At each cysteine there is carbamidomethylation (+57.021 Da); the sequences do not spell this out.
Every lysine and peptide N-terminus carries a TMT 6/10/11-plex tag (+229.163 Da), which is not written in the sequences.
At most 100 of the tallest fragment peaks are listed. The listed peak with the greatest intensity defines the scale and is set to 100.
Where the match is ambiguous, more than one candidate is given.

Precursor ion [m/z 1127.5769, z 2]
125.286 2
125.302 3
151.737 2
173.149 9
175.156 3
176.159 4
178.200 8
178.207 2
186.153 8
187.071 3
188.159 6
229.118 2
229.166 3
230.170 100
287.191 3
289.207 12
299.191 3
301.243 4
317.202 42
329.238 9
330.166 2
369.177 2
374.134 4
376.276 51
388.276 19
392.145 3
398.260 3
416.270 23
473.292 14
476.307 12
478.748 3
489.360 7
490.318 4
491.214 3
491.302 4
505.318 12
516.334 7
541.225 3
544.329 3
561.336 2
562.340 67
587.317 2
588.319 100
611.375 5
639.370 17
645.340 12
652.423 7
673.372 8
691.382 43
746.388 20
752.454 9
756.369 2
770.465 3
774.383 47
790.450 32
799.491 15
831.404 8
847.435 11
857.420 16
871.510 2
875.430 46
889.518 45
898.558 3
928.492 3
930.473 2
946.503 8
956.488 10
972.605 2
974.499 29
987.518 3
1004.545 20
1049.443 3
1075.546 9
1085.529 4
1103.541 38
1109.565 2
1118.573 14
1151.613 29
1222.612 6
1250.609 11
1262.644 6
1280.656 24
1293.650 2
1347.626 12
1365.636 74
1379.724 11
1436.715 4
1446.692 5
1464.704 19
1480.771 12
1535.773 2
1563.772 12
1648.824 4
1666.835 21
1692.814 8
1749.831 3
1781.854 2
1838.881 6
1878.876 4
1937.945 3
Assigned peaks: 376.28 [y1 +K] | 505.32 [y2 +E] | 562.34 [y3 +G] | 691.38 [y4 +E] | 790.45 [y5 +V] | 889.52 [y6 +V] | 1004.55 [y7 +D] | 1151.61 [y8 +F] | 1280.66 [y9 +E] | 1379.72 [y10 +V] | 1480.77 [y11 +T] | 1666.84 [y13 +GE] | 1781.85 [y14 +D] | 1838.88 [y15 +G] | 1937.95 [y16 +V] | 317.20 [b1 +S] | 416.27 [b2 +V] | 473.29 [b3 +G] | 588.32 [b4 +D] | 645.34 [b5 +G] | 774.38 [b6 +E] | 875.43 [b7 +T] | 974.50 [b8 +V] | 1103.54 [b9 +E] | 1250.61 [b10 +F] | 1365.64 [b11 +D] | 1464.70 [b12 +V] | 1563.77 [b13 +V] | 1692.81 [b14 +E] | 1749.83 [b15 +G] | 1878.88 [b16 +E] | 544.33 [y3-18] | 673.37 [y4-18] | 871.51 [y6-18] | 987.52 [y7-17] | 1262.64 [y9-18] | 1648.82 [y13-18] | 398.26 [b2-18] | 756.37 [b6-18] | 857.42 [b7-18] | 956.49 [b8-18] | 1085.53 [b9-18] | 1347.63 [b11-18] | 1446.69 [b12-18] | 289.21 [a1] | 388.28 [a2] | 746.39 [a6] | 847.44 [a7] | 946.50 [a8] | 1075.55 [a9] | 1222.61 [a10] | 1436.72 [a12] | 1535.77 [a13] | 1118.57 [p-18(2+)] | 187.07 [internal GE] | 229.12 [internal VE] | 330.17 [internal ETV] | 374.13 [internal EFD-18] | 392.15 [internal EFD] | 491.21 [internal VEFD] | 230.17 [whole tag]
Peptide: SVGDGETVEFDVVEGEK
P(correct): 0.99
Modifications: only the fixed ones
Formula: C92[13C]8H158N20[15N]2O36
Calculated monoisotopic mass: 2253.1418 Da
Mass error: -1.1 ppm
Explained intensity: 86%
Order not shown by the fragments: none

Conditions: The sample was taken from Mus musculus. Sample conditions: run type: fraction series; material: liver; genotype: Hlcs floxed; time: 24 h fasted; tmt mix: eGFP-injected control and iCre-injected Hlcs liver knockout; fraction: 24. Proteolytic enzyme: trypsin. Tandem mass spectra were obtained on Orbitrap Fusion Lumos by means of HCD fragmentation.